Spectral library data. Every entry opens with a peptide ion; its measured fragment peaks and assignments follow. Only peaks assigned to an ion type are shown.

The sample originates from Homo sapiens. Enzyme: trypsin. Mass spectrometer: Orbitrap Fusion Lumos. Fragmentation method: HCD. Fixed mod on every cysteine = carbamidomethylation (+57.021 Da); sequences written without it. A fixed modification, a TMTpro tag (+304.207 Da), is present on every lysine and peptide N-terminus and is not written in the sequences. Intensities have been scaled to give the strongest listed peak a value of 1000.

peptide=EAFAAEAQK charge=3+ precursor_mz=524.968
120.081   188 immonium F | 173.092   52 internal AE-CO | 183.076   63 internal AE-H2O | 200.103   52 internal AQ |
201.087   144 internal AE | 272.124   33 internal AAE | 281.679   94 y2-NH3(2+) | 305.214   136 tag ion |
434.257   196 b1 | 451.320   1000 y1 | 505.294   348 b2 | 561.368   39 y2-H2O |
562.352   207 y2-NH3 | 579.379   304 y2 | 624.369   79 a3 | 650.416   224 y3 |
652.363   632 b3 | 695.405   42 a4 | 723.400   655 b4 | 779.457   45 y4 |
794.437   338 b5 | 923.479   101 b6 | 994.518   29 b7
Confidence: 0.99

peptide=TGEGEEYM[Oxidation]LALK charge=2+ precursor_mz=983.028
305.215   54 tag ion | 406.263   79 b1 | 451.321   228 y1 | 463.284   22 b2 |
564.332   19 a3 | 564.405   154 y2 | 592.327   93 b3 | 635.442   131 y3 |
649.348   23 b4 | 748.526   74 y4 | 750.395   18 a5 | 778.391   69 b5 |
831.563   70 y5-CH4SO | 879.439   28 a6 | 895.561   22 y5 | 907.434   150 b6 |
951.030   1000 prec-CH4SO(2+) | 974.023   40 prec-H2O(2+) | 994.627   49 y6-CH4SO | 1042.502   127 a7 |
1058.624   26 y6 | 1070.497   137 b7 | 1123.669   31 y7-CH4SO | 1153.534   95 b8-CH4SO |
1187.668   17 y7 | 1217.532   72 b8 | 1266.619   108 b9-CH4SO | 1309.732   47 y9-CH4SO |
1330.616   65 b9 | 1337.656   140 b10-CH4SO | 1373.732   24 y9 | 1401.654   80 b10 |
1450.739   85 b11-CH4SO | 1495.797   41 y11-CH4SO | 1514.739   47 b11 | 1559.793   22 y11
Confidence: 0.99

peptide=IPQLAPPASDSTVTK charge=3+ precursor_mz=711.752
141.102   25 internal AP-CO | 169.097   28 internal AP | 195.112   31 internal PP | 226.118   87 internal PQ |
256.129   24 internal PAS | 266.150   118 internal APP | 305.214   87 tag ion | 339.202   43 internal PQL |
353.182   79 internal PPAS | 371.156   65 internal PASD | 390.303   145 a1 | 410.240   37 internal PQLA |
418.299   1000 b1 | 451.320   230 y1 | 468.209   195 internal PPASD | 552.368   608 y2 |
555.240   55 internal PPASDS | 605.336   61 y9(2+) | 615.416   30 a3 | 643.410   401 b3 |
644.857   69 y10-H2O(2+) | 651.436   156 y3 | 653.862   672 y10(2+) | 654.364   693 y10(2+)+i |
728.499   46 a4 | 752.483   74 y4 | 756.494   240 b4 | 799.536   41 a5 |
827.531   722 b5 | 839.516   95 y5 | 954.541   46 y6 | 1041.574   92 y7 |
1112.609   33 y8 | 1209.663   95 y9 | 1306.717   113 y10 | 1307.720   126 y10+i
Confidence: 0.99

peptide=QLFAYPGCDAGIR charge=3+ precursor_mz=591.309
120.081   443 immonium F | 136.076   902 immonium Y | 155.081   48 internal PG | 175.119   103 y1 |
288.203   27 y2 | 305.214   44 tag ion | 315.112   47 internal PGC | 345.225   34 y3 |
405.278   43 a1 | 416.262   333 y4 | 423.200   302 y8(2+) | 430.139   71 internal PGCD |
433.273   446 b1 | 501.176   21 internal PGCDA | 518.363   64 a2 | 531.289   71 y5 |
546.358   750 b2 | 558.198   22 internal PGCDAG | 665.431   49 a3 | 691.319   111 y6 |
693.426   510 b3 | 736.468   77 a4 | 748.341   400 y7 | 764.463   664 b4 |
828.369   38 y8-NH3 | 845.393   1000 y8 | 899.532   50 a5 | 927.526   68 b5 |
1008.456   72 y9 | 1079.493   72 y10
Confidence: 0.99

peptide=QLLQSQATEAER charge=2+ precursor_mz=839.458
175.118   534 y1 | 287.135   93 y2-NH3 | 305.214   233 tag ion | 358.171   90 y3-NH3 |
375.198   411 y3 | 405.278   127 a1 | 433.273   1000 b1 | 518.362   119 a2 |
546.357   547 b2 | 605.289   143 y5 | 659.441   537 b3 | 676.325   155 y6 |
787.500   462 b4 | 804.383   125 y7 | 830.452   225 prec-H2O(2+) | 830.947   440 prec-NH3(2+) |
874.531   146 b5 | 891.417   354 y8 | 1002.452   100 y9-NH3 | 1002.590   131 b6 |
1019.475   561 y9 | 1073.628   151 b7 | 1132.559   649 y10 | 1245.643   820 y11 |
1303.718   100 b9 | 1374.752   100 b10
Confidence: 0.99